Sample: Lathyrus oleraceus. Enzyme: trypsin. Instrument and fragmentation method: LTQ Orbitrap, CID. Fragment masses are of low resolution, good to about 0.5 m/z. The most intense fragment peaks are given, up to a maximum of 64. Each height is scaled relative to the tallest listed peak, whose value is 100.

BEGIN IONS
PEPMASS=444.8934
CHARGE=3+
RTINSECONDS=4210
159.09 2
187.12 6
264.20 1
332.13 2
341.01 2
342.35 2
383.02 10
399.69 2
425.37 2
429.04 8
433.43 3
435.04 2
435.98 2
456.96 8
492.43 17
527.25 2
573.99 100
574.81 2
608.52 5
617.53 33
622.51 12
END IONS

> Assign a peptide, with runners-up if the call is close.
{"VSYANDRPSAPR": "99%"}

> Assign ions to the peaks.
a2: 159.09
b2: 187.12
y6(2+): 342.35
y10(3+): 383.02
y8(2+): 456.96
y9(2+): 492.43
y10(2+): 573.99
y11-H2O(2+): 608.52
y11(2+): 617.53

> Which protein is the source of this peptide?
Glycine-rich RNA-binding protein (KIW84_052975, P93486, Pisum sativum), residues 109 to 120.